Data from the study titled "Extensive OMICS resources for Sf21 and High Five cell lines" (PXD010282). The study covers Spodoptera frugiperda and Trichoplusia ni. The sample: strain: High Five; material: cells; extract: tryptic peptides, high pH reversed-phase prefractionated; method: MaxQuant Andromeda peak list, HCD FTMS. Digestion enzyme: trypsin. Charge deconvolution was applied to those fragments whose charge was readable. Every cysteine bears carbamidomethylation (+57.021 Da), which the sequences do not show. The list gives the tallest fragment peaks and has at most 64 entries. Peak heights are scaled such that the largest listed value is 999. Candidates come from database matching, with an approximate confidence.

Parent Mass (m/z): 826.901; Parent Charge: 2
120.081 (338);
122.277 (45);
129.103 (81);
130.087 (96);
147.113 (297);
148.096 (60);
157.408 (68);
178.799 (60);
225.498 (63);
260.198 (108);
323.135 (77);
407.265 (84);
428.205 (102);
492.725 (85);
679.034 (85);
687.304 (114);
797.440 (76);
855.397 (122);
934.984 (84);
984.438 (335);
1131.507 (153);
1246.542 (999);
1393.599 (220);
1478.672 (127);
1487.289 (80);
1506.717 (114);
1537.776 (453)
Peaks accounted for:
mz,ion
147.11,y1
260.20,y2
407.27,y3
1537.78,y13
687.30,b6
855.40,b8
428.21,b8²⁺
984.44,b9
492.73,b9²⁺
1131.51,b10
1246.54,b11
1393.60,b12
129.10,y1-H2O
130.09,y1-NH3
120.08,immonium F
Ranking:
- DVRDSNPAEFDFLK (99%)
Mods: none
Elemental formula: C73H109N19O25
From protein: Endoribonuclease Dicer (LOC113498214, A0A7E5W011)
Position in protein: 813-826
Species: Trichoplusia ni
Precursor neutral mass: 1651.787 Da
Order taken from the database: V2-N6, P7-A8